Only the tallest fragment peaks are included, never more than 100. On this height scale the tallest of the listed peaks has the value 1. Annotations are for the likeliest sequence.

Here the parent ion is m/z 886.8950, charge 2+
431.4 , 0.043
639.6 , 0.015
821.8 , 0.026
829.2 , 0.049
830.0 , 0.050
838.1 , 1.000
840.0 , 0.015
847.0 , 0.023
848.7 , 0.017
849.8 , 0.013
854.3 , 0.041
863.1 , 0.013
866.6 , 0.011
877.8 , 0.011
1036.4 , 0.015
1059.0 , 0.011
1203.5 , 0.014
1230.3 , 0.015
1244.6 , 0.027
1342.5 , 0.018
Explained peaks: y4 = 431.4; b4-H3PO4 = 639.6; p-H3PO4²⁺ = 838.1; b9-H3PO4 = 1244.6
ID: [+229.1629]-NLLS[+79.9663]C[+57.0215]ENSDQGAR - 0.85; alternatively [+229.1629]-NLLSC[+57.0215]ENS[+79.9663]DQGAR - 0.05
PTMs: a TMT 6/10/11-plex tag on the N-terminus, phosphorylation on S4 and carbamidomethylation on C5 | Calculated mass: 1771.7763 Da | Bond coverage: 1 of 12 | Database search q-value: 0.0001 | Observed mass: 1771.775 Da

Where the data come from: Taxonomy: Mus musculus. Conditions of this sample: material: striatum; treatment: L-DOPA; extract: phosphopeptide enrichment (Fe-NTA). The proteins were cleaved with trypsin. Run on Orbitrap Fusion, fragmented with CID. MS2 resolution: low (0.5 m/z tolerance).